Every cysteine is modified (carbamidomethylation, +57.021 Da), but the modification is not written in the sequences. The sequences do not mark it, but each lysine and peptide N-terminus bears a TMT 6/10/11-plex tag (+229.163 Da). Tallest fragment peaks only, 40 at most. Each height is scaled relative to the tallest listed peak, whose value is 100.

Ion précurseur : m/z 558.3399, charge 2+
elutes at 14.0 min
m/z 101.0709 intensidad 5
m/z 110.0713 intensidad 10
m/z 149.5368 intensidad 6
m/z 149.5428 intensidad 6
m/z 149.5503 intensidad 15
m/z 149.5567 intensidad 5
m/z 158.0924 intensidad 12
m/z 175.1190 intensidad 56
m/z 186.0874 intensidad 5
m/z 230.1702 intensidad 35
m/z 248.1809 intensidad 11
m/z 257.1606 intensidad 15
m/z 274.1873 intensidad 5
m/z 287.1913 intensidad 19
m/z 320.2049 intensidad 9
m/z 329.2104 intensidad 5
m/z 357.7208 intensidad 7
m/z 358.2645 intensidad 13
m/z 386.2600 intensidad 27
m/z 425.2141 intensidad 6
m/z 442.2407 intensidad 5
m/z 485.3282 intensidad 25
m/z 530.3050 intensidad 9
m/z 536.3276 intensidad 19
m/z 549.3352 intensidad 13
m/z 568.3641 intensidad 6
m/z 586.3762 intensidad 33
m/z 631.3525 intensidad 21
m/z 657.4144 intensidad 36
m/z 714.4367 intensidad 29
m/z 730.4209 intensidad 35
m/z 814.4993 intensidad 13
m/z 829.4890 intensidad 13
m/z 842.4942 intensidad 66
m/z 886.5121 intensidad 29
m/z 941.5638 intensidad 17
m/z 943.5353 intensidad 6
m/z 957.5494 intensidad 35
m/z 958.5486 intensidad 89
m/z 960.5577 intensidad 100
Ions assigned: 101.0709: immonium Q, 158.0924: y1-NH3, 175.1190: y1, 186.0874: internal GQ, 230.1702: tag ion, 257.1606: y2-NH3, 274.1873: y2, 287.1913: b1, 358.2645: a2, 386.2600: b2, 442.2407: y4-NH3, 485.3282: b3, 530.3050: y5, 549.3352: p-H2O++, 568.3641: b4-H2O, 586.3762: b4, 631.3525: y6, 657.4144: b5, 714.4367: b6, 730.4209: y7, 814.4993: a7, 829.4890: y8, 842.4942: b7, 941.5638: b8
Proposed sequence: GVVTAGQVR (prob. 99%)
Formula: C45[13C]4H87N14[15N]O14; Calculated monoisotopic mass: 1114.6661 Da; Precursor error: -0.8 ppm; Intensity explained: 59%; Backbone bonds with an ion: 8 of 8; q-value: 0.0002; Protein: Nuclear pore membrane glycoprotein 210-like (NUP210L, Q5VU65); Protein positions: 512-520; Species: Homo sapiens; Observed mass: 1114.665 Da; Order not fixed by the main ion series: none

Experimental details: Organism(s): Homo sapiens. Sample conditions: material: sperm from semen; clinical group: normal. enzyme=trypsin. Instrument used: Orbitrap Fusion. Fragmentation used: HCD.